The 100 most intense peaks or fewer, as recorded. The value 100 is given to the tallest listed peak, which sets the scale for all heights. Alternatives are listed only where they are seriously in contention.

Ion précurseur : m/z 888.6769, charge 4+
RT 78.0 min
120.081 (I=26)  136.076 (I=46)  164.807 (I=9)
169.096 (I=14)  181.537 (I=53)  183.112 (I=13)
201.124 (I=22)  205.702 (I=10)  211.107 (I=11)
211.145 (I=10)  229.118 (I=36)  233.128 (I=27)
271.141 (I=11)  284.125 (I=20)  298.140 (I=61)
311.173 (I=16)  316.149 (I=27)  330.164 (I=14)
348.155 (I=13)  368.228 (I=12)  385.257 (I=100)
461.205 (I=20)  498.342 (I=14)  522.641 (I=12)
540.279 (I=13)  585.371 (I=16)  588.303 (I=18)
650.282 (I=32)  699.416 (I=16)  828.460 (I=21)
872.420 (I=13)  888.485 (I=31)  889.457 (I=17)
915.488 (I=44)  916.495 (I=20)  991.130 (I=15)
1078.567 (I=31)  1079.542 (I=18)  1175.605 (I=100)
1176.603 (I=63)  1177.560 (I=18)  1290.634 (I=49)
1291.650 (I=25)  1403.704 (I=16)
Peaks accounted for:
385.26  y3
498.34  y4
585.37  y5
699.42  y6
828.46  y7
915.49  y8
1078.57  y9
1175.61  y10
588.30  y10++
1290.63  y11
1403.70  y12
229.12  b2
316.15  b3
650.28  b6
368.23  y3-NH3
211.11  b2-H2O
298.14  b3-H2O
461.21  b4-H2O
201.12  a2
211.15  int(IP)
271.14  int(NGV)
284.13  int(GPE)
330.16  int(TLD)
348.16  int(PYS)
136.08  imm. Y
916.50  y8 13C
1176.60  y10 13C
Shortlist: {"(fo)-TVSYNGVLGPEC(cam)GTEDINLTLDPYSENSIPLR": "35%"}

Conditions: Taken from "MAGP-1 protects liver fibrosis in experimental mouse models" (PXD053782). Species: Mus musculus. Liver decellularized with NaCl then SDS and acetone wash; reduced, alkylated, PNGase F deglycosylated, digested with Lys-C and trypsin, C18 desalted; nanoLC on C18 column, Orbitrap Eclipse with FAIMS, label-free DDA with HCD. Sample conditions: material: liver extracellular matrix scaffold; genotype: wild type (Mfap2+/+ littermate); treatment: carbon tetrachloride (CCl4) injection; time: 8 weeks of CCl4; extract: decellularized insoluble matrix, in-solution digest. The proteins were cleaved with trypsin. Fragmentation by HCD.